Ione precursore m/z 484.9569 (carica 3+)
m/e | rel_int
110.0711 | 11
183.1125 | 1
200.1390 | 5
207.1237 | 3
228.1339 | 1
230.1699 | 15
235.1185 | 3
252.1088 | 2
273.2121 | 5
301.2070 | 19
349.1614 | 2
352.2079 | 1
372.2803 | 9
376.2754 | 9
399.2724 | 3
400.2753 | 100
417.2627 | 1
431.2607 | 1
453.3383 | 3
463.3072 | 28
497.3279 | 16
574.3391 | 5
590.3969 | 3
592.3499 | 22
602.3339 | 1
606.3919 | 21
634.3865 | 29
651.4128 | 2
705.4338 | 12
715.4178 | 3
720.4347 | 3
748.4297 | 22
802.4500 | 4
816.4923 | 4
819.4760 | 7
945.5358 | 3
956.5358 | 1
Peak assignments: 376.2754 (y1) | 463.3072 (y2) | 592.3499 (y3) | 705.4338 (y4) | 819.4760 (y5) | 956.5358 (y6) | 301.2070 (b1) | 400.2753 (b2) | 497.3279 (b3) | 634.3865 (b4) | 748.4297 (b5) | 431.2607 (b6++) | 574.3391 (y3-H2O) | 802.4500 (y5-NH3) | 273.2121 (a1) | 372.2803 (a2) | 606.3919 (a4) | 720.4347 (a5) | 200.1390 (int NL-CO) | 207.1237 (int PH-CO) | 228.1339 (int NL) | 235.1185 (int PH) | 252.1088 (int HN) | 349.1614 (int PHN) | 110.0711 (H immonium) | 230.1699 (whole tag)
Peptide: [TMT6plex]-AVPHNLESK[TMT6plex] (prob. 99%)
Modified residues: a TMT 6/10/11-plex tag on the N-terminus and a TMT 6/10/11-plex tag on K9
Molecular formula: C59[13C]8H111N15[15N]2O18
Monoisotopic mass: 1451.8502 Da
Precursor error: -0.9 ppm
Matched intensity: 93%
Bond coverage: 8 of 8
Organism: Mus musculus
Measured neutral mass: 1451.849 Da

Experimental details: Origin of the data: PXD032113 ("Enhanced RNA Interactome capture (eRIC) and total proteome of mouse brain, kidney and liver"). This one is from Mus musculus. Conditions of this sample: strain: C57BL/6J; genotype: wild type. enzyme=trypsin. Source instrument: Orbitrap Fusion Lumos.